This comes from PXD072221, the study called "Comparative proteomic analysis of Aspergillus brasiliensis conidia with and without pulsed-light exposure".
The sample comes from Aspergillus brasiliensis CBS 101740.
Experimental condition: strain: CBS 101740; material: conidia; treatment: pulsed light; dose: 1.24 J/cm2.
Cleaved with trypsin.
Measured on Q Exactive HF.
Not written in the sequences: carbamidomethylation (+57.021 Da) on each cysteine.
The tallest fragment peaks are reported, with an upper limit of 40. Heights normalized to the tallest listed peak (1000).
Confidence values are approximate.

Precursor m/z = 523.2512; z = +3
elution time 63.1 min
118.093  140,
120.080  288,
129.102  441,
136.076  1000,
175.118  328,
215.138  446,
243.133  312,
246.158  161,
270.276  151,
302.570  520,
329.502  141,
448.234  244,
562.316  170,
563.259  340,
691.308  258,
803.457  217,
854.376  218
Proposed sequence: TEAVEALYQDMAAR 0.90
PTMs: none | Chemical formula: C66H106N18O24S | Monoisotopic mass: 1566.7348 Da | Error: -1.9 ppm | Backbone bonds with an ion: 6 of 13 | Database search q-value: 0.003 | Taxon: Aspergillus brasiliensis
Peak assignments:
mz,ion
136.076,imm Y
175.118,y1
246.158,y2
448.234,y4
563.259,y5
691.308,y6
854.376,y7